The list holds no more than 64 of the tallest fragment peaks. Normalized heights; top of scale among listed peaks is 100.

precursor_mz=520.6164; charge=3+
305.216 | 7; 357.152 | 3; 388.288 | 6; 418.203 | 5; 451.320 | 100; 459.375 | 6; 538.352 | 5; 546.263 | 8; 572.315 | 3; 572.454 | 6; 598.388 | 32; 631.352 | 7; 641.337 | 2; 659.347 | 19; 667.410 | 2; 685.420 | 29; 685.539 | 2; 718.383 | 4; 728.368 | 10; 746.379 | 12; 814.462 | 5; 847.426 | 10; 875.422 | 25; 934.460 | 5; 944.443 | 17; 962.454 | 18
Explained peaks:
y1: 451.320
y2: 598.388
y3: 685.420
y4: 814.462
b4: 418.203
b5: 546.263
b6: 659.347
b7: 746.379
b8: 875.422
b9: 962.454
y3-H2O: 667.410
b6-H2O: 641.337
b7-H2O: 728.368
b9-H2O: 944.443
a6: 631.352
a7: 718.383
a8: 847.426
a9: 934.460
tag ion: 305.216
Call: SSSRQLSESFK[+304.2071] (99%)
Error: -0.1 ppm
Share of listed intensity explained: 91%
Backbone bonds with an ion: 7 of 10
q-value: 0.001
Precursor neutral mass: 1558.827 Da
Order taken from the database: S1-R4

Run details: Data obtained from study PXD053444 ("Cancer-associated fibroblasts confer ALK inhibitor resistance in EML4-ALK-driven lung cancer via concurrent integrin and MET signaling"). In terms of species, the sample is from Homo sapiens. The study asks how cancer-associated fibroblasts make EML4-ALK-driven non-small cell lung cancer cells resistant to ALK kinase inhibitors. Cell-type-specific labelling with amino acid precursors (CTAP) was combined with TMTpro 16-plex expression proteomics to compare cancer cells in monoculture and in coculture with fibroblasts, treated with vehicle (DMSO) or an ALK inhibitor, with 4 replicates each. All runs here are high-pH fractions of one multiplexed pool. The peptides result from digestion with trypsin. The instrument used was Q Exactive.